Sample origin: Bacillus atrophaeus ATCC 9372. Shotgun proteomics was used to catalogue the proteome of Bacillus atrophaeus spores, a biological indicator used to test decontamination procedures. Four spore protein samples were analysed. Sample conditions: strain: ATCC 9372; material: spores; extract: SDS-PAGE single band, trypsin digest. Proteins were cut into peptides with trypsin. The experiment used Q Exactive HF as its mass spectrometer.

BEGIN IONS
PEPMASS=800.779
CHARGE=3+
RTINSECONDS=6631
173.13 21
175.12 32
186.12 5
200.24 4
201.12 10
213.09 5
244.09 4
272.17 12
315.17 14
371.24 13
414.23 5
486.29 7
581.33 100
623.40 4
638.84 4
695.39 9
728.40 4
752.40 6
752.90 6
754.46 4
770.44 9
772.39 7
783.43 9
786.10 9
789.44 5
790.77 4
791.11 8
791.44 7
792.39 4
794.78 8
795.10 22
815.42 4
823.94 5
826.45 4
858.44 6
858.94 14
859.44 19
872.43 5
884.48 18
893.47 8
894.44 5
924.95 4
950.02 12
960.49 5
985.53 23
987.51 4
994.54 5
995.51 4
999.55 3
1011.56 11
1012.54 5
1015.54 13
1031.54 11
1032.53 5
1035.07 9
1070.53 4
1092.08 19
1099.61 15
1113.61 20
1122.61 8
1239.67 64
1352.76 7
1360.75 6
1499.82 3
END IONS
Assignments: 175.12: y1, 371.24: y3, 186.12: y3(2+), 581.33: y9(2+), 638.84: y10(2+), 695.39: y11(2+), 823.94: y13(2+), 201.12: b2, 315.17: b3, 414.23: b4, 754.46: b7, 1011.56: b9, 1239.67: b11, 1352.76: b12, 1499.82: b13, 1015.54: b17(2+), 1113.61: b19(2+), 623.40: y5-NH3, 783.43: y6-NH3, 884.48: y7-NH3, 1031.54: y8-NH3, 815.42: y13-NH3(2+), 893.47: y14-NH3(2+), 950.02: y15-NH3(2+), 985.53: y16-NH3(2+), 1035.07: y17-NH3(2+), 1092.08: y18-NH3(2+), 994.54: b9-NH3, 173.13: a2, 794.78: p-H2O(3+), 795.10: p-NH3(3+)
Rank 1: SLNVALRQELDLFTC[Carbamidomethyl]LRPVR
Confidence in the match: very strong, 99%
Lower-ranked matches: n/a
PTMs: carbamidomethylation on C15; Calculated mass: 2399.3107 Da; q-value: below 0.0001; Organism: Bacillus atrophaeus; Stretches of unproven order: S1-L2, A5-R7, Q8-E9, T14-R17, P18-V19